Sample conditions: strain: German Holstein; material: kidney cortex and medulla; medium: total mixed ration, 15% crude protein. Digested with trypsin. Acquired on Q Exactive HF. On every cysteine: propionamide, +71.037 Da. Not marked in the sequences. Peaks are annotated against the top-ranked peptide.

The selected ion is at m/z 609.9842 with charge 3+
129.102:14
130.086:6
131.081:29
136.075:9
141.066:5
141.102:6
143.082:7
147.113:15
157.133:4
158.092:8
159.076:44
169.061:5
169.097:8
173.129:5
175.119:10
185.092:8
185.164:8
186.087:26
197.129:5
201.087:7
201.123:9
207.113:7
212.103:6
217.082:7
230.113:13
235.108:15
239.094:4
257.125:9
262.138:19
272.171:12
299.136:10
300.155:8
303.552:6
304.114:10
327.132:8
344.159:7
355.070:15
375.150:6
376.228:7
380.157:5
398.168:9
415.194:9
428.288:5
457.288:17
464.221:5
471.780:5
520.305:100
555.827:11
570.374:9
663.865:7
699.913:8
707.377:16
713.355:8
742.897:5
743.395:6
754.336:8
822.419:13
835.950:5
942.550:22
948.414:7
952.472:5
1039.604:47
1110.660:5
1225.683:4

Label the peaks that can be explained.
175.119: y1 +R
272.171: y2 +P
457.288: y4 +GK
570.374: y5 +L
942.550: y8 +PFQ
471.780: y8(2+)
1039.604: y9 +P
520.305: y9(2+)
1110.660: y10 +A
555.827: y10(2+)
1225.683: y11 +D
663.865: y12(2+) +T
707.377: y13(2+) +S
742.897: y14(2+) +A
159.076: b2 +SA
230.113: b3 +A
344.159: b4 +N
415.194: b5 +A
158.092: y1-NH3
141.066: b2-H2O
212.103: b3-H2O
327.132: b4-NH3
398.168: b5-NH3
131.081: a2
141.102: internal AP-CO
143.082: internal AA
169.097: internal AP
186.087: internal AN
217.082: internal TD
257.125: internal AAN
304.114: internal STD
375.150: internal ASTD
743.395: y14(2+) 13C

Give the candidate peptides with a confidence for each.
- SAANASTDAPPFQLGKPR | very strong, 99%

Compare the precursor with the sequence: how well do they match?
Since the calculated m/z is 609.9831, the error works out to +1.8 ppm.